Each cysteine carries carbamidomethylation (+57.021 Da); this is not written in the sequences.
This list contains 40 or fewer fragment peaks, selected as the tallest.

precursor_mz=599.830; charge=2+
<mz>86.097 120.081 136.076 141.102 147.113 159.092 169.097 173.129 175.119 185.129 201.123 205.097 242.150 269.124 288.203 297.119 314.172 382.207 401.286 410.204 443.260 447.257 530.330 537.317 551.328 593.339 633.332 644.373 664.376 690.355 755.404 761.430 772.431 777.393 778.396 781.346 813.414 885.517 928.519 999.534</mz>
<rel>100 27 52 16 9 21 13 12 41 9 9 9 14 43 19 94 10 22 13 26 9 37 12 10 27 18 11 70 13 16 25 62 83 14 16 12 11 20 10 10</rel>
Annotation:
- y1+ +R, 175.12
- y2+ +I, 288.20
- y3+ +L, 401.29
- y4+ +E, 530.33
- y5+ +N, 644.37
- y6+ +Q, 772.43
- y7+ +L, 885.52
- y7++, 443.26
- y6-NH3+, 755.40
- b4-NH3+, 297.12
- b5-NH3+, 410.20
- b8-NH3+, 781.35
- internal AL, 185.13
- internal LQ, 242.15
- imm L/I, 86.10
Call: QGGALQNELIR
Match confidence: 99%
PTMs: none | Calculated monoisotopic mass: 1197.6466 Da | Intensity explained: 52% | Precursor neutral mass: 1197.645 Da

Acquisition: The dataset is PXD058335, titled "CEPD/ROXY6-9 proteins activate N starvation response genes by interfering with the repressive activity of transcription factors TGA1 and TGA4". The sample is from Arabidopsis thaliana. Sample details: strain: Col-0; material: root; treatment: biotin 150 µM, 1 h; extract: streptavidin pull-down of biotinylated proteins. Peptides were produced with trypsin as the protease. The peptides were measured on Q Exactive HF. Fragments with a clear isotope pattern were recalculated as singly charged ions.